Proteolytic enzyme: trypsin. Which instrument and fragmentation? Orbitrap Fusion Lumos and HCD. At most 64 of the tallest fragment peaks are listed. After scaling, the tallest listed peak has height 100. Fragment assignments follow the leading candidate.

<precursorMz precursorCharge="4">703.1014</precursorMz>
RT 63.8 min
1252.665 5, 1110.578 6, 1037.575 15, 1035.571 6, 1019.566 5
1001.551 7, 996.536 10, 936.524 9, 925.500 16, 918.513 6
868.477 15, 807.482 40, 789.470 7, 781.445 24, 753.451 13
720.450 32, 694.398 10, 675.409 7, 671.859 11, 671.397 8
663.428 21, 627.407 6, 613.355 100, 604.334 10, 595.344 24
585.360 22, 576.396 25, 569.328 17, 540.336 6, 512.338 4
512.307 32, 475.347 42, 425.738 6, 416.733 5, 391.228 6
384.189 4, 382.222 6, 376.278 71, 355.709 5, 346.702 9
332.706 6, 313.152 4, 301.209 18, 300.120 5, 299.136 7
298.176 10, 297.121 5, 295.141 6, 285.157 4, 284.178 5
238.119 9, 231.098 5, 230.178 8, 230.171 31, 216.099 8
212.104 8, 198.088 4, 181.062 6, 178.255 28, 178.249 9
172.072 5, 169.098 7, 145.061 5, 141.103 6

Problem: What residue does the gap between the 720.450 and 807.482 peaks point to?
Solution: That is a gap of 87.032, so it matches serine (S) (residue mass 87.032).

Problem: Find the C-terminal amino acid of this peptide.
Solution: Residue: lysine (K).

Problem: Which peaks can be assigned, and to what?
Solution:
376.28,y1 +K[TMT6plex]
475.35,y2 +V
576.40,y3 +T
663.43,y4 +S
720.45,y5 +G
807.48,y6 +S
936.52,y7 +Q[Deamidated]
1037.58,y8 +T
1252.67,y10 +SQ
301.21,b1 +[TMT6plex]-A
512.31,b3 +PN
613.36,b4 +T
781.45,b6 +PA
868.48,b7 +S
925.50,b8 +G
996.54,b9 +A
1110.58,b10 +N
789.47,y6-H2O
918.51,y7-H2O
1019.57,y8-H2O
595.34,b4-H2O
585.36,a4
753.45,a6
141.10,PA-CO internal
145.06,SG internal
169.10,PA internal
172.07,NG internal
198.09,NT-H2O internal
212.10,PN internal
216.10,NT internal
231.10,TQ[Deamidated] internal
295.14,PNT-H2O internal
313.15,PNT internal
384.19,NTPA internal
230.17,cleaved tag

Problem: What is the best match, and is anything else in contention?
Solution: [TMT6plex]-APNTPASGANGDGSMSQTQ[Deamidated]SGSTVK[TMT6plex]
Reliability: firm